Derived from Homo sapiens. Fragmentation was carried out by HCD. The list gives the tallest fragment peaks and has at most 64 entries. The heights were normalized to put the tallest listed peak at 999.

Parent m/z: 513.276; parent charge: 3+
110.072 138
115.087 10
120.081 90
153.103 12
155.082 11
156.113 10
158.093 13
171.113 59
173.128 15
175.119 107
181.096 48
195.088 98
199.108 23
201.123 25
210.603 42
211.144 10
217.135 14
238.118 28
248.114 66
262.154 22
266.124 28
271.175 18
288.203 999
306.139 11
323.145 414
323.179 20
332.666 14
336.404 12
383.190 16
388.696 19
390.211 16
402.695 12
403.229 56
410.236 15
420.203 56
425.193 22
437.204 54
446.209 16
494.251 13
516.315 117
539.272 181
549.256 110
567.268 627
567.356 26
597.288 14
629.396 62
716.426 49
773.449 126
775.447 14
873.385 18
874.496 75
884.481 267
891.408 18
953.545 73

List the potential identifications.
  HGAGPFPTGSLLDLR [very strong]

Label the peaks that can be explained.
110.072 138 imm(H)
115.087 10 unassigned
120.081 90 imm(F)
153.103 12 unassigned
155.082 11 int(GP)
156.113 10 unassigned
158.093 13 y1-NH3
171.113 59 int(PT-CO)
173.128 15 int(SL-CO)
175.119 107 y1
181.096 48 int(PT-H2O)
195.088 98 b2
199.108 23 int(PT)
201.123 25 int(SL)
210.603 42 b5++
211.144 10 unassigned
217.135 14 unassigned
238.118 28 unassigned
248.114 66 b3-H2O
262.154 22 unassigned
266.124 28 b3
271.175 18 y2-NH3
288.203 999 y2
306.139 11 unassigned
323.145 414 b4
323.179 20 unassigned
332.666 14 b7++
336.404 12 unassigned
383.190 16 b8++
388.696 19 unassigned
390.211 16 unassigned
402.695 12 b9-H2O++
403.229 56 y3
410.236 15 unassigned
420.203 56 b5
425.193 22 unassigned
437.204 54 unassigned
446.209 16 b10-H2O++
494.251 13 unassigned
516.315 117 y4
539.272 181 a6
549.256 110 b6-H2O
567.268 627 b6
567.356 26 unassigned
597.288 14 unassigned
629.396 62 y5
716.426 49 y6
773.449 126 y7
775.447 14 unassigned
873.385 18 unassigned
874.496 75 y8
884.481 267 unassigned
891.408 18 b10-H2O
953.545 73 y9-H2O